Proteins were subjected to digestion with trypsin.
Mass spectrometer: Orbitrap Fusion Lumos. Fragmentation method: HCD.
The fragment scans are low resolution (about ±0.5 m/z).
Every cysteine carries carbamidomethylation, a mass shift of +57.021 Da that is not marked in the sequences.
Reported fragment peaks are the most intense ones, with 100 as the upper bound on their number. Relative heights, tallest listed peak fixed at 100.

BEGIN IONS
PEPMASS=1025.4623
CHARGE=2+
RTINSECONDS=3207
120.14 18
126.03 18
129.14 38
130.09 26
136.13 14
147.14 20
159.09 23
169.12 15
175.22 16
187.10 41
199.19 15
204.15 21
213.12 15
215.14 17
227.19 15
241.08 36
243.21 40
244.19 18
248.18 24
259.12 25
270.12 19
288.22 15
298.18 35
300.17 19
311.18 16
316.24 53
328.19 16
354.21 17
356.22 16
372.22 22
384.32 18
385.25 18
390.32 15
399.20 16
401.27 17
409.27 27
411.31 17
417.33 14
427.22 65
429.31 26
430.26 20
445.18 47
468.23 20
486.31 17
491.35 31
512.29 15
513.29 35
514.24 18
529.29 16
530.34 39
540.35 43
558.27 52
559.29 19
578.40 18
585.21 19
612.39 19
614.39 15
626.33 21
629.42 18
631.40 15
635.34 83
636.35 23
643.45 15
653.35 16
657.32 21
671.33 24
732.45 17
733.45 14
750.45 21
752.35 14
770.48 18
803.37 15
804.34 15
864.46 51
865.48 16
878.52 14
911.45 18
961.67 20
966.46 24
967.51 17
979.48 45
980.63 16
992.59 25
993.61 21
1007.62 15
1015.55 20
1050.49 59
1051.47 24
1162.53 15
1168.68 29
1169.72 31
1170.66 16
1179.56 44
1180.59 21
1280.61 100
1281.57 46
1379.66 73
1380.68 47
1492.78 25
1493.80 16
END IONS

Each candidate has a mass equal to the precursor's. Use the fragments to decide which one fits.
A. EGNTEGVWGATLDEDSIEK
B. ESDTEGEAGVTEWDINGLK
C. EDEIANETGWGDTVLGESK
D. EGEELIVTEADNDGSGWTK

D = EGEELIVTEADNDGSGWTK.

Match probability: 99%
Assigned peaks:
ion	m/z
y1-H2O	129.14
y1	147.14
b2-H2O	169.12
b2	187.10
y2	248.18
a3	288.22
b3-H2O	298.18
b3	316.24
b4-H2O	427.22
b4	445.18
y4	491.35
a5	530.34
b5-H2O	540.35
b5	558.27
b5 isotope	559.29
y5	578.40
y6	635.34
y6 isotope	636.35
a6	643.45
b6-H2O	653.35
b6	671.33
y7	750.45
b7-H2O	752.35
b7	770.48
y8	864.46
y8 isotope	865.48
y9	979.48
y9 isotope	980.63
y10	1050.49
y10 isotope	1051.47
y11-NH3	1162.53
b11-H2O	1168.68
y11	1179.56
y11 isotope	1180.59
y12	1280.61
y12 isotope	1281.57
y13	1379.66
y13 isotope	1380.68
y14	1492.78
y14 isotope	1493.80